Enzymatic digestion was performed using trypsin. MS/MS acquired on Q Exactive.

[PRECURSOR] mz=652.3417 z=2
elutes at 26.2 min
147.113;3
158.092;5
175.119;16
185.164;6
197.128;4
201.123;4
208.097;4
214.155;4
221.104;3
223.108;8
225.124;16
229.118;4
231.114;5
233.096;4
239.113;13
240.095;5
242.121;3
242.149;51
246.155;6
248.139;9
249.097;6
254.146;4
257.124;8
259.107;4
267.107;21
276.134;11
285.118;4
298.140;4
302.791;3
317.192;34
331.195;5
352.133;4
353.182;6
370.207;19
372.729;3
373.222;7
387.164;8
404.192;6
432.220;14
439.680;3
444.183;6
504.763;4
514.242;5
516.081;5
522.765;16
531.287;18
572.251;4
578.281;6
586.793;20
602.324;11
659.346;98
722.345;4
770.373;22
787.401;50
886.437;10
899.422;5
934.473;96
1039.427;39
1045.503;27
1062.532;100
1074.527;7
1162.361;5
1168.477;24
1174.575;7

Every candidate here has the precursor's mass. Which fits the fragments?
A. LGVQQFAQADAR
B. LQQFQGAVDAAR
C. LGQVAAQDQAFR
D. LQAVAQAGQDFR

B, that is, LQQFQGAVDAAR.

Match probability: 0.99
Fragment ions: 158.092 y1-NH3, 175.119 y1, 214.155 a2, 225.124 b2-NH3, 242.149 b2, 246.155 y2, 248.139 int(QF-CO), 257.124 int(QQ), 276.134 int(QF), 317.192 y3, 353.182 b3-NH3, 370.207 b3, 404.192 int(QQF), 432.220 y4, 522.765 y10-H2O²⁺, 531.287 y5, 586.793 y11-H2O²⁺, 602.324 y6, 659.346 y7, 770.373 y8-NH3, 787.401 y8, 934.473 y9, 1045.503 y10-NH3, 1062.532 y10